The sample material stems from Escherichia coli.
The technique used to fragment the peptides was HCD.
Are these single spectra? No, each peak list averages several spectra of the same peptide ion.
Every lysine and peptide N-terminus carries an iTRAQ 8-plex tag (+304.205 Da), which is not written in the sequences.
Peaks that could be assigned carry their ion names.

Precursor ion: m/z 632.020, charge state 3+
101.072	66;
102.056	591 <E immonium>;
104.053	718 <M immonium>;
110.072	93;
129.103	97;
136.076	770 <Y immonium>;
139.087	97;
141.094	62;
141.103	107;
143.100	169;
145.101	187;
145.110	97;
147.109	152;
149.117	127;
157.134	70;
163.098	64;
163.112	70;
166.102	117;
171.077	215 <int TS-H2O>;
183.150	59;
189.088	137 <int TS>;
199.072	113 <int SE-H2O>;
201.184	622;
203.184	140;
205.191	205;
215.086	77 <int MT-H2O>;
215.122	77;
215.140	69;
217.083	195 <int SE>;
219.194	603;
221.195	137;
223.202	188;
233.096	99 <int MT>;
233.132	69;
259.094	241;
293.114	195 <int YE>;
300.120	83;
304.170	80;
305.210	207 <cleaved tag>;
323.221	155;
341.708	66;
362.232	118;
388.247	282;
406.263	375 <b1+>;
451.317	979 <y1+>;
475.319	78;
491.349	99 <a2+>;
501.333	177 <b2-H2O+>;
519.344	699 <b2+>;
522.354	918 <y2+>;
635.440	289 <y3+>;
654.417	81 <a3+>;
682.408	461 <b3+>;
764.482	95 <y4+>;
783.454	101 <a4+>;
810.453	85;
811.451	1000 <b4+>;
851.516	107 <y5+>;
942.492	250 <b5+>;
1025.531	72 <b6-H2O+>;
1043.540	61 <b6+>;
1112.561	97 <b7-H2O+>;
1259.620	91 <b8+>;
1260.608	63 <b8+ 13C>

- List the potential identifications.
  TIYEMTSELAK
Confidence in the match: firm, 99%

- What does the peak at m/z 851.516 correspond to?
  m/z: 851.516 | Ion: y5+ | Description: the last 5 residues (SELAK), charge 1+

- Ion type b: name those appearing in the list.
  b1, b2, b3, b4, b5, b6 and b8.

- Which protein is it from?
  Dimethyl sulfoxide reductase DmsA (dmsA, P18775), residues 565 to 575.